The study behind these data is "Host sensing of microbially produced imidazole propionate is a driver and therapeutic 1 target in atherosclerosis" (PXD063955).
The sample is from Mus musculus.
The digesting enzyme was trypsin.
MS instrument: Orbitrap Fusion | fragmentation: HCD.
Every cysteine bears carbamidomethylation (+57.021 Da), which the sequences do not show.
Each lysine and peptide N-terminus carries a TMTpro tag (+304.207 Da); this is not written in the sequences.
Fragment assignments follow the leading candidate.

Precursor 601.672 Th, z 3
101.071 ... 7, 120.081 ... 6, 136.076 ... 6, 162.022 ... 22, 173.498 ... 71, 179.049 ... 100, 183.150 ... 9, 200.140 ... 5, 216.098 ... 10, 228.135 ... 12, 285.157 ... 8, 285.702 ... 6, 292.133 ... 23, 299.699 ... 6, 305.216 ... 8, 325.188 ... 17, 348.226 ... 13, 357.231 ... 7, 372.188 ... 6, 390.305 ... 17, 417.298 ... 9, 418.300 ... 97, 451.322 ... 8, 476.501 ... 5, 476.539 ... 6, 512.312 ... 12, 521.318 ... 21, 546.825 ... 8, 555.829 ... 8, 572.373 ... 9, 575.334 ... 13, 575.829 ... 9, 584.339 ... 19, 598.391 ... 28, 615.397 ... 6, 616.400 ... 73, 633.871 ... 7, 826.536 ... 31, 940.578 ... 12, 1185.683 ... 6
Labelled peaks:
179.049 y1
292.133 y2
418.300 b1
616.400 b3
826.536 b5
940.578 b6
1185.683 b9
598.391 b3-H2O
390.305 a1
200.140 internal-LN-CO
216.098 internal-NT
228.135 internal-LN
285.157 internal-GVQ
325.188 internal-PLN
372.188 internal-SGVQ
101.071 immonium Q
305.216 whole tag
Call: IPTPLNTSGVQVIC [0.99]
Modified residues: only the fixed ones
Theoretical neutral mass: 1801.9933 Da
Intensity explained: 62%
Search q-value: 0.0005
From protein: AP-2 complex subunit mu (Ap2m1, P84091)
Taxon: Mus musculus
Observed mass: 1801.994 Da
Stretches of unproven order: P2-T3, P4-L5, T7-G9, V10-V12